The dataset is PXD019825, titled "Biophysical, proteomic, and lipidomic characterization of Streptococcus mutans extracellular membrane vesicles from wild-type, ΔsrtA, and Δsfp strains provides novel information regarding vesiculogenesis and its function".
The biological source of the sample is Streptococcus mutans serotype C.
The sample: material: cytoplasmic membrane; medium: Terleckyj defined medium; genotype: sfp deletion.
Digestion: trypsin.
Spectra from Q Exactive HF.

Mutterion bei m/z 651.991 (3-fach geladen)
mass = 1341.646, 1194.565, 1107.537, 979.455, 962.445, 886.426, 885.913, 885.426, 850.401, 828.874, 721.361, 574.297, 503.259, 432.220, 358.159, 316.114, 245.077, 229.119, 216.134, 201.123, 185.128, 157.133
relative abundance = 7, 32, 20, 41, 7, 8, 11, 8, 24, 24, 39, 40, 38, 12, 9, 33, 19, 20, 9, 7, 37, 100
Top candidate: AIIDEAFSKEEFAAAARN[Deamidated]
P(correct): 0.98
Alternatives: n/a
Molecular formula: C86H132N22O30 | Monoisotopic mass: 1952.9480 Da | Intensity explained: 95% | Cleavages seen: 11 of 17 | Source protein: L-lactate dehydrogenase (ldh, P26283) | Position in protein: 311-328 | Organism: Streptococcus mutans | Residues whose order the peaks leave open: A1-I2, D4-A6, A15-N18
Peaks accounted for: {"a2": 157.133, "b2": 185.128, "ID-CO internal": 201.123, "SK internal": 216.134, "ID internal": 229.119, "DE internal": 245.077, "DEA internal": 316.114, "IDE internal": 358.159, "y4": 432.220, "y5": 503.259, "y6": 574.297, "y7": 721.361, "y15++": 828.874, "y8": 850.401, "y16++": 885.426, "y9": 979.455, "y10": 1107.537, "y11": 1194.565, "y12": 1341.646}